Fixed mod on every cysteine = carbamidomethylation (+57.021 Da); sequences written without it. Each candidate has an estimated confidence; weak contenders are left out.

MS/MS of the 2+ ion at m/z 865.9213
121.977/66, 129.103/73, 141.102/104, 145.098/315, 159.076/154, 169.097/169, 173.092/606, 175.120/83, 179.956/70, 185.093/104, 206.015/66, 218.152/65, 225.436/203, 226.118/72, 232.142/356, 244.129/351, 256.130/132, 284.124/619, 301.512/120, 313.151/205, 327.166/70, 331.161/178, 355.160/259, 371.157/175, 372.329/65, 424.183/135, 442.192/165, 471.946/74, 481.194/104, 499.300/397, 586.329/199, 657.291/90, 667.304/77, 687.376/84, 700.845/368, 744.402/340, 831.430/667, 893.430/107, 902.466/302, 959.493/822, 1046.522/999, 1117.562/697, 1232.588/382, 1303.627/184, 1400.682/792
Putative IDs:
* TAASPADASGASGTSPAVGR, confident
PTMs: none
Chemical formula: C69H115N23O29
Intensity explained: 89%
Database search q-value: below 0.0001
What each peak is: 141.102 = int PA-CO, 145.098 = a2, 159.076 = int AS, 169.097 = int PA, 173.092 = b2, 175.120 = y1, 185.093 = int SP, 226.118 = b3-H2O, 232.142 = y2, 244.129 = b3, 256.130 = int ASP, 284.124 = int PAD, 313.151 = b4-H2O, 327.166 = int AASP, 331.161 = b4, 355.160 = int PADA, 371.157 = int SPAD, 442.192 = int PADAS, 499.300 = y5, 586.329 = y6, 667.304 = b8-H2O, 687.376 = y7, 700.845 = y16++, 744.402 = y8, 831.430 = y9, 902.466 = y10, 959.493 = y11, 1046.522 = y12, 1117.562 = y13, 1232.588 = y14, 1303.627 = y15, 1400.682 = y16

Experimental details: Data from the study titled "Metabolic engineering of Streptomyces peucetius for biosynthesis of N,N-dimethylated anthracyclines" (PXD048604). Species: Streptomyces peucetius subsp. caesius. Enzyme: trypsin. Which instrument and fragmentation? Q Exactive HF and HCD.